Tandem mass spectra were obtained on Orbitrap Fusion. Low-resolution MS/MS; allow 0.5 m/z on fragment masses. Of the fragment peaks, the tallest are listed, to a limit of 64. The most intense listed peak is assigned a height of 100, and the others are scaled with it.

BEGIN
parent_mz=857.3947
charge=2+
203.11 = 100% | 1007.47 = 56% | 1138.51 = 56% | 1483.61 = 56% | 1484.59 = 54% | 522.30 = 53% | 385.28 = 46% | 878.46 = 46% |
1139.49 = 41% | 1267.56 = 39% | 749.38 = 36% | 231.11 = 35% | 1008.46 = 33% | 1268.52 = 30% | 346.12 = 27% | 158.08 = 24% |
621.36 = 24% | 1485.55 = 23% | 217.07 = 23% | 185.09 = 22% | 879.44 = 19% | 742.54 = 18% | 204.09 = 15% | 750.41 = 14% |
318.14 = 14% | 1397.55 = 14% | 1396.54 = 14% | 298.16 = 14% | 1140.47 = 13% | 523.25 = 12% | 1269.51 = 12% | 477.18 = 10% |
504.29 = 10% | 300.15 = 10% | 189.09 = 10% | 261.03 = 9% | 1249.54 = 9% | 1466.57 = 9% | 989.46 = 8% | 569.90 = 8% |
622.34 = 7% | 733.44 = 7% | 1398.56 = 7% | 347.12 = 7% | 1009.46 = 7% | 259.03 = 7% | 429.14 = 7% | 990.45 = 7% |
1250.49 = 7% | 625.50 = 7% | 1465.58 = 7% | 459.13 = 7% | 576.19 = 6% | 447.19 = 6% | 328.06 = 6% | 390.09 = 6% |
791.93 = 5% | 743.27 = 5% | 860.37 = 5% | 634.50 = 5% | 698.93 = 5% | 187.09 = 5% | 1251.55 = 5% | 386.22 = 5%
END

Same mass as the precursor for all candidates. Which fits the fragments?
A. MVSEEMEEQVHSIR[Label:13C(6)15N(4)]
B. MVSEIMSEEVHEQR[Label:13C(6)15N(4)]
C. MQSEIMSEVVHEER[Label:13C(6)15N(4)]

Answer A: MVSEEMEEQVHSIR[Label:13C(6)15N(4)].

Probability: 99%
Fragment assignments:
185.09 → y1+
203.11 → a2+
231.11 → b2+
298.16 → y2+
300.15 → b3-H2O+
318.14 → b3+
385.28 → y3+
386.22 → y3+ M+1
429.14 → b4-H2O+
447.19 → b4+
504.29 → y4-H2O+ or y8++
522.30 → y4+
523.25 → y4+ M+1
569.90 → y9++
576.19 → b5+
621.36 → y5+
622.34 → y5+ M+1
634.50 → y10++
698.93 → y11++
733.44 → y12-H2O++
742.54 → y12++
749.38 → y6+
750.41 → y6+ M+1
791.93 → y13++
860.37 → y7-H2O+
878.46 → y7+
879.44 → y7+ M+1
989.46 → y8-H2O+
1007.47 → y8+
1008.46 → y8+ M+1
1138.51 → y9+
1139.49 → y9+ M+1
1249.54 → y10-H2O+
1267.56 → y10+
1268.52 → y10+ M+1
1396.54 → y11+
1397.55 → y11+ M+1
1465.58 → y12-H2O+
1466.57 → y12-NH3+
1483.61 → y12+
1484.59 → y12+ M+1